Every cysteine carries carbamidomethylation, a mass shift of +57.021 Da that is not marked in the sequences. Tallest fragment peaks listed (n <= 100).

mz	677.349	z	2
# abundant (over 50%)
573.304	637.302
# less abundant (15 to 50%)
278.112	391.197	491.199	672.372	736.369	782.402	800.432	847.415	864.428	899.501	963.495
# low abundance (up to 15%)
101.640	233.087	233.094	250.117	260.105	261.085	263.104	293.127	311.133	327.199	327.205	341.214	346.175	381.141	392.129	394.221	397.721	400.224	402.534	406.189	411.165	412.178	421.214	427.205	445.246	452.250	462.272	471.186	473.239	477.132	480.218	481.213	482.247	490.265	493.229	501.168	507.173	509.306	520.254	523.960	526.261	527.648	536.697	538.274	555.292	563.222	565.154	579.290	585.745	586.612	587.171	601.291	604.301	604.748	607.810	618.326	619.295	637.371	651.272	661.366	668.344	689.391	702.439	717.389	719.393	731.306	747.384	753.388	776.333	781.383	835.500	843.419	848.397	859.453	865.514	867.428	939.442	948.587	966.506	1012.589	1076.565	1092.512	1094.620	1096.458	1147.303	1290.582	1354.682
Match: YNIVQVPM[Oxidation]M[Oxidation]VK
Est. probability: 99%
Other possibilities: nothing close
Modifications: oxidation on M8 and oxidation on M9; Formula: C60H100N14O17S2; Monoisotopic mass: 1352.6832 Da; Intensity explained: 55%; Measured neutral mass: 1352.683 Da
Assignments:
250.117: a2
260.105: b2-H2O
261.085: b2-NH3
278.112: b2
327.199: int(NIV)
341.214: int(IVQ)
391.197: b3
392.129: int(PM[Oxidation]M[Oxidation])
462.272: a4
473.239: b4-NH3
482.247: y8(2+)
490.265: b4
491.199: int(VPM[Oxidation]M[Oxidation])
573.304: y5-CH4SO
601.291: b5-NH3
618.326: b5
637.302: y5
668.344: p-H2O(2+)
672.372: y6-CH4SO
689.391: a6
717.389: b6
736.369: y6
800.432: y7-CH4SO
864.428: y7
899.501: y8-CH4SO
963.495: y8

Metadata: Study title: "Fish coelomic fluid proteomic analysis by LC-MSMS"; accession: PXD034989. The enzyme used for digestion was trypsin. Spectra were acquired on timsTOF Pro.